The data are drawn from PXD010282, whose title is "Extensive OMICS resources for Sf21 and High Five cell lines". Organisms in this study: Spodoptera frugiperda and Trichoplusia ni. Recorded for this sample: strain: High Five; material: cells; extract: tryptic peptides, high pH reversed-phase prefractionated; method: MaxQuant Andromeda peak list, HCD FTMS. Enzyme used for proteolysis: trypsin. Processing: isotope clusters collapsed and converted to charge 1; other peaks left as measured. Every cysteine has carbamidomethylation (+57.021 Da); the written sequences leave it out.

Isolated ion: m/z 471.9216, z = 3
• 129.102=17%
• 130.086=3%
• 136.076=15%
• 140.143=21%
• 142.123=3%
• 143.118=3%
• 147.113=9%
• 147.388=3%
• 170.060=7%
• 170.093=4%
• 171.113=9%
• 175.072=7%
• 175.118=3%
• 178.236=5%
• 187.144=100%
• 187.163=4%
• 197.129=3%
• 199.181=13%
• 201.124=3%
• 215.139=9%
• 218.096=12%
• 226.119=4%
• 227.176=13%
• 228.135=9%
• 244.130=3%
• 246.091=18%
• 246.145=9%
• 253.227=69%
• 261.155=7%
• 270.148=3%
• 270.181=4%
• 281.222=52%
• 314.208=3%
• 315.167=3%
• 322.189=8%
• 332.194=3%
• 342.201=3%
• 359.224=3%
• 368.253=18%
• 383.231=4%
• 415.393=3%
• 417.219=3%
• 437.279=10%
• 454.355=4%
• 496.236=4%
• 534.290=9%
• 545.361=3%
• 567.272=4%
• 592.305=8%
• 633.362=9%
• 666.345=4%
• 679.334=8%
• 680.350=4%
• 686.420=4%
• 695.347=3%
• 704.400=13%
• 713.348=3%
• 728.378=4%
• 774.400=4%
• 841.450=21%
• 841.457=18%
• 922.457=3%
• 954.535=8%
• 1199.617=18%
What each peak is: {"147.11": "y1 +K", "261.16": "y2 +N", "332.19": "y3 +A", "534.29": "y5 +TT", "633.36": "y6 +V", "704.40": "y7 +A", "841.45": "y8 +H", "954.54": "y9 +I", "1199.62": "y11 +NM", "215.14": "b2 +TI", "129.10": "y1-H2O", "130.09": "y1-NH3", "244.13": "y2-NH3", "315.17": "y3-NH3", "197.13": "b2-H2O", "187.14": "a2", "322.19": "internal IHA", "496.24": "internal NMIH"}
Putative peptide: TINMIHAVTTANK (very strong, 99%)
Chemical formula: C60H104N18O19S | Calculated mass: 1412.7446 Da | Precursor error: -1.1 ppm | Intensity explained: 37% | Cleavages seen: 9 of 12